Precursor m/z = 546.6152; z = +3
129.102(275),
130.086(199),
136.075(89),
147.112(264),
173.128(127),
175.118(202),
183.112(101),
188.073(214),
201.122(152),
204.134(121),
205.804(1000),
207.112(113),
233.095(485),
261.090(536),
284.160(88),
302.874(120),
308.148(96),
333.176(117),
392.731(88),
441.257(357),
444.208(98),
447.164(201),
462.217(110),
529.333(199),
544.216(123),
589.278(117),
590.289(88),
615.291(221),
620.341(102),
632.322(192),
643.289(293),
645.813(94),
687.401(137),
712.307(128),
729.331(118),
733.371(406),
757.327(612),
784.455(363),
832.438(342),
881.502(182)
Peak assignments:
- 129.10: y1-H2O
- 130.09: y1-NH3
- 147.11: y1
- 173.13: y3++
- 284.16: internal-PSV
- 392.73: y8++
- 441.26: y9++
- 447.16: b3
- 529.33: y5
- 544.22: b4
- 615.29: a5
- 643.29: b5
- 687.40: y7
- 729.33: a6
- 757.33: b6
- 784.46: y8
- 881.50: y9
Putative peptide: C[Carbamidomethyl]R[Deamidated]EPVNPPSAPSVVK
Confidence: 0.60
Other candidates: another sequence or form, probability 0.40

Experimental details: Source species: Mus musculus. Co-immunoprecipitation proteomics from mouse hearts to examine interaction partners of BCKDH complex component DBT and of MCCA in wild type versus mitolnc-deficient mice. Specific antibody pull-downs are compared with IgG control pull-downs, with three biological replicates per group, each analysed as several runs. Sample conditions: treatment: anti-MCCA antibody pull-down. Proteins were subjected to digestion with trypsin. Instrument = Q Exactive; fragmentation = HCD.